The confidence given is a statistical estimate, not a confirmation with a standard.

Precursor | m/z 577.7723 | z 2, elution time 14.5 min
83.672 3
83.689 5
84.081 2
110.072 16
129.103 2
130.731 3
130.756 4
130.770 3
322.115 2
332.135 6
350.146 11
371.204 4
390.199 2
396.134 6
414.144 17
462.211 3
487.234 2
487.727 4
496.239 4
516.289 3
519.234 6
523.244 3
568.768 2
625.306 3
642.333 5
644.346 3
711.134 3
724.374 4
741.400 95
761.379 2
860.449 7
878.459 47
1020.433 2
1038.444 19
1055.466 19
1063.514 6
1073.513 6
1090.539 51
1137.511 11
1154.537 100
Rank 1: M(+15.99)EHPQRQNV
How sure: 99%
Other contenders: nothing close
Monoisotopic mass: 1153.5298 Da
Bond coverage: 6 of 8
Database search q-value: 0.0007
Source protein: Zyxin (ZYX, Q15942)
Protein positions: 370-378
Organism: Homo sapiens
Stretches of unproven order: M1-E2, R6-Q7
Peak labels: 516.289: y4; 644.346: y5; 741.400: y6; 371.204: y6++; 878.459: y7; 414.144: b3; 462.211: b7++; 519.234: b8++; 724.374: y6-NH3; 350.146: b3-CH4SO; 396.134: b3-H2O; 1020.433: b8-NH3; 568.768: precursor-H2O++; 1154.537: precursor; 110.072: H immonium

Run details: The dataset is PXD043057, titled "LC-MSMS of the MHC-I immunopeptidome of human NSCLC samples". The sample was sourced from Homo sapiens. Conditions of this sample: material: lung tumor tissue; clinical group: non-small cell lung carcinoma; extract: MHC class I immunoprecipitation (W6/32), eluted peptides. Enzyme: none (no digestion step). MS used: orbitrap.